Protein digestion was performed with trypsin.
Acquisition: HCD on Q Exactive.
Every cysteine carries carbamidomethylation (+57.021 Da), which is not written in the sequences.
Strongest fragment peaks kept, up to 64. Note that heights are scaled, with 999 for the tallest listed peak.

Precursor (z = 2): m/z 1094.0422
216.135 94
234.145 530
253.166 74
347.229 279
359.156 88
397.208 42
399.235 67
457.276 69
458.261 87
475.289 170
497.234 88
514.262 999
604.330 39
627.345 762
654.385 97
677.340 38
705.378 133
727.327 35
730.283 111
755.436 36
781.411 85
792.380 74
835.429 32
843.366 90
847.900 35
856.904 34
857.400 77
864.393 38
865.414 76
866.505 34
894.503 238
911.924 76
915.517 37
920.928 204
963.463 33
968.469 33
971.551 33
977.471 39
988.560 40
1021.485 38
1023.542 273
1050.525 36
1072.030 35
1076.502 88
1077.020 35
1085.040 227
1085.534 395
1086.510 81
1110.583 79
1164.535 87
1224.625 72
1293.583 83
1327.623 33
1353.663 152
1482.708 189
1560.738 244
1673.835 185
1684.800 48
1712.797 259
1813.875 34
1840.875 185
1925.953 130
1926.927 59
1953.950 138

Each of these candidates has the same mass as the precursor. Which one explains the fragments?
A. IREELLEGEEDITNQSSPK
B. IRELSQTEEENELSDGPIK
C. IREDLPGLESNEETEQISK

Candidate C. Per candidate, the matched b and y ions number 1 for A, 1 for B and 27 for C.

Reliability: 99%
Identified fragments:
- y2-H2O+, 216.135
- y2+, 234.145
- b2-NH3+, 253.166
- y3+, 347.229
- internal TEQ, 359.156
- internal PGLE, 397.208
- b3+, 399.235
- y4-H2O+, 457.276
- y4-NH3+, 458.261
- y4+, 475.289
- b4-NH3+, 497.234
- b4+, 514.262
- y5+, 604.330
- b5+, 627.345
- b12++, 677.340
- y6+, 705.378
- b7+, 781.411
- b14++, 792.380
- b15-H2O++, 847.900
- b15++, 856.904
- a8+, 866.505
- b8+, 894.503
- b16-H2O++, 911.924
- b16++, 920.928
- y8+, 963.463
- b17-H2O++, 968.469
- b17++, 977.471
- b9+, 1023.542
- precursor-H2O++, 1085.040
- precursor-NH3++, 1085.534
- b10+, 1110.583
- y10+, 1164.535
- b11+, 1224.625
- y11+, 1293.583
- b12+, 1353.663
- b13+, 1482.708
- y14+, 1560.738
- y15+, 1673.835
- a15+, 1684.800
- b15+, 1712.797
- a17+, 1925.953
- b17+, 1953.950